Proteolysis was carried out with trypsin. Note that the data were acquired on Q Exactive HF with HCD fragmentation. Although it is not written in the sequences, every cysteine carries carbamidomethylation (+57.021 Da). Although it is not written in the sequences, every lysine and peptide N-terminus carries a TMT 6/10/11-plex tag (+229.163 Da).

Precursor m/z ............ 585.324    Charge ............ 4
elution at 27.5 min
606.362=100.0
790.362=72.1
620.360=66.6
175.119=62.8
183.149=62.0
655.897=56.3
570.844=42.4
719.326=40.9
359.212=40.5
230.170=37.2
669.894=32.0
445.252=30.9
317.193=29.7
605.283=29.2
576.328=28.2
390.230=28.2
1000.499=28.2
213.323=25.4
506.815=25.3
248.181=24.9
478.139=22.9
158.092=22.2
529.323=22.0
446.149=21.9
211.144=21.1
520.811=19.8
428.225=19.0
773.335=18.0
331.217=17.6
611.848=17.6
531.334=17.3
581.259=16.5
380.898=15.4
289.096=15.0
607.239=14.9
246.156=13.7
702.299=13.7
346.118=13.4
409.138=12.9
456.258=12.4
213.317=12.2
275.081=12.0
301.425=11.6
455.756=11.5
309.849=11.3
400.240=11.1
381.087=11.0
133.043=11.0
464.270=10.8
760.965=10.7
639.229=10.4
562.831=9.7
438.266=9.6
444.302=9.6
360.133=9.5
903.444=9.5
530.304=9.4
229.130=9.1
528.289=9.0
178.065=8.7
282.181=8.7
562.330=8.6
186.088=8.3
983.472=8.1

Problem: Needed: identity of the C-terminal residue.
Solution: R = arginine.

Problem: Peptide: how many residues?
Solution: Residues: 18.

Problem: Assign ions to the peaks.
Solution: 175.119 y1 +R; 246.156 y2 +A; 317.193 y3 +A; 445.252 y4 +Q; 605.283 y5 +C; 719.326 y6 +N; 790.362 y7 +A; 903.444 y8 +I; 1000.499 y9 +P; 400.240 b4++; 464.270 b5++ +Q; 309.849 b5+++; 520.811 b6++ +I; 390.230 b7+++ +Q; 620.360 b8++ +A; 669.894 b9++ +V; 158.092 y1-NH3; 229.130 y2-NH3; 428.225 y4-NH3; 702.299 y6-NH3; 773.335 y7-NH3; 983.472 y9-NH3; 455.756 b5-NH3++; 576.328 b7-NH3++; 611.848 b8-NH3++; 183.149 internal PI-CO; 186.088 internal AN; 211.144 internal PI; 275.081 internal NC; 282.181 internal PIA; 289.096 internal CQ; 346.118 internal ANC; 360.133 internal CQA; 133.043 imm. C(cam); 230.170 cleaved tag; 456.258 b5-NH3++ isotope

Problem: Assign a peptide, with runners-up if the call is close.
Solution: RRQEQIQAVPIANCQAAR (0.99)

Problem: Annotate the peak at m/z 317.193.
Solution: Identity of m/z 317.193: y3 - the last 3 residues (AAR), charge 1+.

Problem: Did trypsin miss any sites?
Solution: No cut occurred after R1 and R2, so the count is 2.